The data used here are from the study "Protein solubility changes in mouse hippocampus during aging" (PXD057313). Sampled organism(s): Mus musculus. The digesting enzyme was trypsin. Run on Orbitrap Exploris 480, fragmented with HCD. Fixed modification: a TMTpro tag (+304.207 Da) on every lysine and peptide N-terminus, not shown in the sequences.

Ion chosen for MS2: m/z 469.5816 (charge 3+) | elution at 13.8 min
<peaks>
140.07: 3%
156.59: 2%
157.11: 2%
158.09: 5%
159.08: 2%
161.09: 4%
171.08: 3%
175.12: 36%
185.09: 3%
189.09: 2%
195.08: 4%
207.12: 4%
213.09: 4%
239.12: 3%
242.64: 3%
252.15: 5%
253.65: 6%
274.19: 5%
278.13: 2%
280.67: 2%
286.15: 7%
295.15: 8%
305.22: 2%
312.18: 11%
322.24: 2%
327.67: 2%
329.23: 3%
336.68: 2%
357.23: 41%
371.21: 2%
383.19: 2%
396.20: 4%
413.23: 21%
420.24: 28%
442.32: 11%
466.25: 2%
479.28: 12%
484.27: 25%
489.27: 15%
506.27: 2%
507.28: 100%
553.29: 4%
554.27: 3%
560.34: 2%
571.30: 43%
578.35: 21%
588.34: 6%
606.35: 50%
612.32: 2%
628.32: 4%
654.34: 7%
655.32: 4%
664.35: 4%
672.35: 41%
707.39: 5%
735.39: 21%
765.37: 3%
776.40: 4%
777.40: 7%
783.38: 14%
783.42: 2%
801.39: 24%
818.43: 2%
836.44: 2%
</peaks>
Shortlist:
  DSVETSATHR, probability 99%
Modified residues: only the fixed ones
Calculated mass: 1405.7122 Da
Matched intensity: 82%
Bonds covered: 9 of 9
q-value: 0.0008
Matched peaks:
m/z 156.59: y2(2+)
m/z 157.11: y1-H2O
m/z 158.09: y1-NH3
m/z 159.08: int(SA)
m/z 161.09: int(TS-CO)
m/z 171.08: int(TS-H2O)
m/z 175.12: y1
m/z 189.09: int(TS)
m/z 207.12: y3(2+)
m/z 239.12: int(TH)
m/z 242.64: y4(2+)
m/z 286.15: y5(2+)
m/z 295.15: y2-NH3
m/z 305.22: whole tag
m/z 312.18: y2
m/z 327.67: y6-H2O(2+)
m/z 336.68: y6(2+)
m/z 396.20: y3-NH3
m/z 413.23: y3
m/z 420.24: b1
m/z 466.25: y4-H2O
m/z 479.28: a2
m/z 484.27: y4
m/z 489.27: b2-H2O
m/z 507.28: b2
m/z 553.29: y5-H2O
m/z 554.27: y5-NH3
m/z 571.30: y5
m/z 578.35: a3
m/z 588.34: b3-H2O
m/z 606.35: b3
m/z 654.34: y6-H2O
m/z 655.32: y6-NH3
m/z 672.35: y6
m/z 707.39: a4
m/z 735.39: b4
m/z 783.38: y7-H2O
m/z 801.39: y7
m/z 818.43: b5-H2O
m/z 836.44: b5